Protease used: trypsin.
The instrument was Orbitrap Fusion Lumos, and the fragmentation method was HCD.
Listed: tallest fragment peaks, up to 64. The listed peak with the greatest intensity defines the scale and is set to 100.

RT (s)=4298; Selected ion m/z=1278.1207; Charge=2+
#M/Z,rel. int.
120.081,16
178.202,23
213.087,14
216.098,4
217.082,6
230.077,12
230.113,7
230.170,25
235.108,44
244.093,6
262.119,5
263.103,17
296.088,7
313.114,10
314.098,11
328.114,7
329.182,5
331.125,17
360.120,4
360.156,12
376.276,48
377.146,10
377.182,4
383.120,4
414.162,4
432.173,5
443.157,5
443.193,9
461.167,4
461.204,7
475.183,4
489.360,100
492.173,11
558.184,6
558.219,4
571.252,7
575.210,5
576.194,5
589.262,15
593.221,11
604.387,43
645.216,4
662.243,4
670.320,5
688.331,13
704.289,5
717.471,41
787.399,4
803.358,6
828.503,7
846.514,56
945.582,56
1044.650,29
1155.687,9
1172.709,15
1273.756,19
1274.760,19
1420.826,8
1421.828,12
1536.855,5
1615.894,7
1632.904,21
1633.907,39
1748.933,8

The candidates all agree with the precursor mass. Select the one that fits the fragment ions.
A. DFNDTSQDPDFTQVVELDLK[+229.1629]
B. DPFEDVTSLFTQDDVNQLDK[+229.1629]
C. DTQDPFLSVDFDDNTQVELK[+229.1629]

Answer: A, DFNDTSQDPDFTQVVELDLK[+229.1629]. Matching b and y ions: 15 for A, 4 for B and 5 for C.

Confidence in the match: 99%
Fragment ions:
- y1, 376.28
- y2, 489.36
- y3, 604.39
- y4, 717.47
- y5, 846.51
- y6, 945.58
- y7, 1044.65
- y8, 1172.71
- y9, 1273.76
- y10, 1420.83
- y12, 1632.90
- b2, 263.10
- b3, 377.15
- b4, 492.17
- b5, 593.22
- y5-H2O, 828.50
- y8-NH3, 1155.69
- b3-NH3, 360.12
- b5-H2O, 575.21
- b5-NH3, 576.19
- b6-H2O, 662.24
- a2, 235.11
- int DP, 213.09
- int SQ, 216.10
- int DT, 217.08
- int ND, 230.08
- int TQ, 230.11
- int QD, 244.09
- int FN, 262.12
- int NDT-H2O, 313.11
- int DPD, 328.11
- int TQV, 329.18
- int NDT, 331.13
- int PDF, 360.16
- int FTQ, 377.18
- int DTSQ, 432.17
- int PDFT, 461.20
- int DPDF, 475.18
- int PDFTQ, 589.26
- int PDFTQV, 688.33
- immonium F, 120.08
- tag ion, 230.17
- y9 isotope, 1274.76
- y10 isotope, 1421.83
- y12 isotope, 1633.91